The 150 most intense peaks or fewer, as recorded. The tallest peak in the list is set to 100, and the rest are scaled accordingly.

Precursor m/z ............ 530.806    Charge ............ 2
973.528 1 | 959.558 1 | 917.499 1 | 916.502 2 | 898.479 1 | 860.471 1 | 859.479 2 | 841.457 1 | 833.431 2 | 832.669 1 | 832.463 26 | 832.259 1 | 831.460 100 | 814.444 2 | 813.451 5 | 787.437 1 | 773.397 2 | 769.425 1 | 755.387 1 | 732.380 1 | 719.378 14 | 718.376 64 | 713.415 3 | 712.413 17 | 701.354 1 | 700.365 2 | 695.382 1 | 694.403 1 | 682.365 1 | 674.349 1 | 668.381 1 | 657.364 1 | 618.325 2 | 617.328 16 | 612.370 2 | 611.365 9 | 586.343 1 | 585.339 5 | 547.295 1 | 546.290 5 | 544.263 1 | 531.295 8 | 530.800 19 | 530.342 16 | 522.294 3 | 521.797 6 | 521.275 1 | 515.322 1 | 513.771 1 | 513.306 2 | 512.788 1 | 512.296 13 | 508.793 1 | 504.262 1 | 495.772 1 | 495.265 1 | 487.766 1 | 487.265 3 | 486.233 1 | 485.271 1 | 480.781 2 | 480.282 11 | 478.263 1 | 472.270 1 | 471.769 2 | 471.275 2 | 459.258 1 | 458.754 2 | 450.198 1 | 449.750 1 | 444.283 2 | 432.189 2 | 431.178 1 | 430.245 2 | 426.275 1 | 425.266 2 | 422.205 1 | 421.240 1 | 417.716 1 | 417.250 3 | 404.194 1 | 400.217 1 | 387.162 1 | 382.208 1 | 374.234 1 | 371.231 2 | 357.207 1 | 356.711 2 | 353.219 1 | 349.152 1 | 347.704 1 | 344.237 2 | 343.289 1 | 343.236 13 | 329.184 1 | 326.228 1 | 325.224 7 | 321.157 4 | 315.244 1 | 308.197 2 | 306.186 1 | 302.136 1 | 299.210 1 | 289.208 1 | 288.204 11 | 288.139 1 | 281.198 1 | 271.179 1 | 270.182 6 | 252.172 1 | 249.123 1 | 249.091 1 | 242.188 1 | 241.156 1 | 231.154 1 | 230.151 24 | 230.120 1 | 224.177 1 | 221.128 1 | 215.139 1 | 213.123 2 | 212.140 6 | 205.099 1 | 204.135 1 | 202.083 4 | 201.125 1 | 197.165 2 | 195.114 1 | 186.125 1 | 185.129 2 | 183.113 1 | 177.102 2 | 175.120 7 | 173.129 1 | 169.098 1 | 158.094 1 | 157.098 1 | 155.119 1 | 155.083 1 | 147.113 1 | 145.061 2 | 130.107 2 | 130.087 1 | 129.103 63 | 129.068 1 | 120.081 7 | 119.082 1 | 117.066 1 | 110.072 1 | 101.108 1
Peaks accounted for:
y1+ +R 175.120
y2+ +I 288.204
y3+ +E 417.250
y4+ +E 546.290
y5+ +A 617.328
y6+ +T 718.376
y7+ +L 831.460
y8+ +K 959.558
y8++ 480.282
b2+ +TK 230.151
b3+ +L 343.236
b4+ +T 444.283
b5+ +A 515.322
y1-NH3+ 158.094
y2-NH3+ 271.179
y3-NH3+ 400.217
y6-H2O+ 700.365
y6-NH3+ 701.354
y7-H2O+ 813.451
y8-H2O++ 471.275
y8-NH3++ 471.769
b2-H2O+ 212.140
b2-NH3+ 213.123
b3-H2O+ 325.224
b4-H2O+ 426.275
parent-H2O++ 521.797
LT internal 215.139
KL internal 242.188
TAE internal 302.136
TAEE internal 431.178
imm(K) 101.108
b2+ 13C 231.154
y2+ 13C 289.208
b3-H2O+ 13C 326.228
b3+ 13C 344.237
y8-NH3++ 13C 472.270
y8++ 13C 480.781
parent-H2O++ 13C 522.294
y4+ 13C 547.295
y6+ 13C 719.378
y7+ 13C 832.463
Call: TKLTAEEIR (high, 99%)
PTMs: none
Formula: C45H81N13O16
Theoretical neutral mass: 1059.5924 Da
Cleavages seen: 8 of 8
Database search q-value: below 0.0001
Precursor neutral mass: 1059.597 Da
Probable co-eluting peptide: SGGFTVSHLR, 2+, precursor 530.78. Ions: b2+ 145.061, b3+ 202.083, b4+ 349.152, y3+ 425.266, b5+ 450.198, y4+ 512.296, y5+ 611.365, y6+ 712.413, y7+ 859.479, y8+ 916.502, y9+ 973.528

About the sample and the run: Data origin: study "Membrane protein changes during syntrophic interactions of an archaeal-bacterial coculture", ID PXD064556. Species in the dataset: Nitratidesulfovibrio vulgaris str. Hildenborough and Methanococcus maripaludis S2. Experimental condition: material: whole cells; medium: CCMA medium, anaerobic, 37 °C; time: stationary phase. enzyme=trypsin. Spectra were acquired by HCD fragmentation; the instrument was Orbitrap Exploris 480.